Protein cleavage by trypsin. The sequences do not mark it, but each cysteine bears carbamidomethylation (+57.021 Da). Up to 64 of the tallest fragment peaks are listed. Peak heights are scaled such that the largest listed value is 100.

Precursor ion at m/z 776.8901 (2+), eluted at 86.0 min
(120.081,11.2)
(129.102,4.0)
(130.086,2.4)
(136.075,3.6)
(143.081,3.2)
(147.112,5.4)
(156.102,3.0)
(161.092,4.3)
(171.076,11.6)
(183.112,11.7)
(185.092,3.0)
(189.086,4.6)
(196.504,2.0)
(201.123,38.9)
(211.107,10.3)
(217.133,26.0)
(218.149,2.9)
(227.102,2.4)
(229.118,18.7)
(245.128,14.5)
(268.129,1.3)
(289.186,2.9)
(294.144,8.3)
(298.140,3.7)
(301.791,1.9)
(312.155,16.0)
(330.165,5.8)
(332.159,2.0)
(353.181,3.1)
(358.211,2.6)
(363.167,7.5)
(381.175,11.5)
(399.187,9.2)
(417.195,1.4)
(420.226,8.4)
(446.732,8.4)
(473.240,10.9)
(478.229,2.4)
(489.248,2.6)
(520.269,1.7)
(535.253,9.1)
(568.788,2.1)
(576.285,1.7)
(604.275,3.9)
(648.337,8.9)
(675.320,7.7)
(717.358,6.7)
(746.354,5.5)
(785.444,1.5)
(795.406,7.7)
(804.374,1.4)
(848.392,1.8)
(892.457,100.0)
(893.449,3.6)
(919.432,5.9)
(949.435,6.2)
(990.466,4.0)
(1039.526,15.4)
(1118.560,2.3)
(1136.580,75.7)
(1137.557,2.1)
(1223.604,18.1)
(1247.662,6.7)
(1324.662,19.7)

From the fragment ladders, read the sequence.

The precursor at m/z 776.8901, charge 2+, has a neutral mass of 1551.766 Da.

Starting from water plus a proton (19.018), the y series reads from the C-terminus:
y1 147.112: +128.094 = K
y2 218.149: +71.037 = A
y3 289.186: +71.037 = A
y4 420.226: +131.040 = M
y5 535.253: +115.027 = D
y6 648.337: +113.084 = L/I
y7 795.406: +147.069 = F
y8 892.457: +97.051 = P
y9 1039.526: +147.069 = F
y10 1136.580: +97.054 = P
y11 1223.604: +87.024 = S
y12 1324.662: +101.058 = T
From the end of the y ladder to the whole peptide (MH+): 228.11 = tentatively D + L/I, or E + V, or M + P, order unknown

b series, read from the N-terminus, starting from a proton (1.007):
b2 229.118: +228.111 = tentatively D + L/I, or E + V, or M + P, order unknown
b3 330.165: +101.047 = T
b4 417.195: +87.030 = S

Putting the steps together: [gap 228.111]TSPFPFLDMAAK. This is not a full sequence. L = Leu or Ile.

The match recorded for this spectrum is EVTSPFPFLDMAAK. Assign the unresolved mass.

The gap of 228.111 is EV, calculated 228.111.
Whole peptide: calculated 1551.764 Da, measured 1551.766.

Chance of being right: 99%
Marked peaks: imm F = 120.081 | y1-H2O = 129.102 | y1-NH3 = 130.086 | internal-AA = 143.081 | y1 = 147.112 | internal-TS-CO = 161.092 | internal-TS-H2O = 171.076 | internal-SP = 185.092 | internal-TS = 189.086 | a2 = 201.123 | b2-H2O = 211.107 | internal-PF-CO = 217.133 | y2 = 218.149 | b2 = 229.118 | internal-PF = 245.128 | y3 = 289.186 | b3-H2O = 312.155 | b3 = 330.165 | internal-SPF = 332.159 | internal-PFL = 358.211 | b4-H2O = 399.187 | b4 = 417.195 | y4 = 420.226 | y8 2+ = 446.732 | internal-PFLD = 473.240 | internal-PFPF = 489.248 | y9 2+ = 520.269 | y5 = 535.253 | y10 2+ = 568.788 | internal-PFLDM = 604.275 | y6 = 648.337 | internal-PFPFLD = 717.358 | y7 = 795.406 | y8 = 892.457 | y9 = 1039.526 | y10-H2O = 1118.560 | y10 = 1136.580 | y11 = 1223.604 | y12 = 1324.662